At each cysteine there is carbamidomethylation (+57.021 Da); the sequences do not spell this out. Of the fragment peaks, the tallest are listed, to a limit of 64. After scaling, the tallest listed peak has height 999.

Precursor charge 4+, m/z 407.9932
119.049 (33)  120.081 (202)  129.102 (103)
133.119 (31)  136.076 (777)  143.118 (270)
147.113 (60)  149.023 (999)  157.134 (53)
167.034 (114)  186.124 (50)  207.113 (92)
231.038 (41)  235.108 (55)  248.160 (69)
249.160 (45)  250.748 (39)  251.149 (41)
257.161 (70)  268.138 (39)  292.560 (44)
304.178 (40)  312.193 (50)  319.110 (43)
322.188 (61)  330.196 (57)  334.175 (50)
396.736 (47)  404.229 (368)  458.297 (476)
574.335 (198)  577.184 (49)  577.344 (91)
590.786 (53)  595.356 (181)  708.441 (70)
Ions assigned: 147.113 is y1+; 248.160 is y2+; 458.297 is y4+; 595.356 is y5+; 708.441 is y6+; 186.124 is b2+; 257.161 is b3+; 404.229 is b4+; 574.335 is b6+; 129.102 is y1-H2O+; 577.344 is y5-H2O+; 120.081 is b3-H2O++; 207.113 is internal-YA-CO; 235.108 is internal-YA; 251.149 is internal-IH; 312.193 is internal-PLT; 322.188 is internal-AIH; 334.175 is internal-GIY; 136.076 is imm. Y
Assignment: KGAFLGIYAIHPLTK (confidence 99%)
Monoisotopic mass: 1627.9450 Da | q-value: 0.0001 | Species: Helicobacter pylori | Residues the ladder does not order: K1-G2, L5-G6, I7-A9, P12-L13

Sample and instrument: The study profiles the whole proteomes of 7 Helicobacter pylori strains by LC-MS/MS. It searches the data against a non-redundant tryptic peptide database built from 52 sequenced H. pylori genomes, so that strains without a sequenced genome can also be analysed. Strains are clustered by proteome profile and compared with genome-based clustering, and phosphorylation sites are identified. Recorded for this sample: organism: Helicobacter pylori. The digestion used trypsin.